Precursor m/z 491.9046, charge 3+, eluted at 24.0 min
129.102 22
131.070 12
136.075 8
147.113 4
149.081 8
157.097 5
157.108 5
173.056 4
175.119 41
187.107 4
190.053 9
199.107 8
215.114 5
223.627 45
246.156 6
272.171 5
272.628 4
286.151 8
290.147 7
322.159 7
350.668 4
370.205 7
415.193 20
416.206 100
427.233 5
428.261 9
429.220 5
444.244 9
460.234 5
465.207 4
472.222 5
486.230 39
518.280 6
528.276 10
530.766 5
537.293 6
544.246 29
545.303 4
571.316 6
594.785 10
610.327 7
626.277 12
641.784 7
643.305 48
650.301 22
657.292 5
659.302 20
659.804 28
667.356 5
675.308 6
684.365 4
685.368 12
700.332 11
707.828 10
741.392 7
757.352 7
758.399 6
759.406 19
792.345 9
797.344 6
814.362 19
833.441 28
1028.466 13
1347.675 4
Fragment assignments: 129.102 GV-CO internal | 157.097 GV internal | 157.108 y1-H2O | 173.056 DG internal | 175.119 y1 | 215.114 y3-NH3++ | 223.627 y3++ | 272.628 y4-NH3++ | 286.151 b2 | 290.147 y2 | 322.159 b5++ | 350.668 b6++ | 415.193 b3 | 416.206 y8++ | 429.220 y3-NH3 | 465.207 y9-NH3++ | 486.230 prec-NH3+++ | 528.276 b4 | 544.246 y4-NH3 | 594.785 y11++ | 626.277 b5-NH3 | 641.784 b12-NH3++ | 643.305 b5 | 650.301 b12++ | 659.302 y12++ | 659.804 y12++ M+1 | 700.332 b6 | 757.352 b7 | 797.344 b8-NH3 | 814.362 b8 | 1028.466 b10
What it could be: {"REELDGGGVDRDR": "99%"}
Elemental formula: C57H96N22O24
Precursor error: -3.3 ppm
Share of listed intensity explained: 69%
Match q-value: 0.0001
From protein: Uncharacterized protein (AXG93_312s1090, A0A176W6C9)
Position in protein: 174-186
Measured neutral mass: 1472.692 Da
Residues whose order the peaks leave open: V9-D10

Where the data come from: Species: Marchantia polymorpha. Proteolysis: trypsin. Which instrument and fragmentation? Orbitrap Exploris 480 and HCD.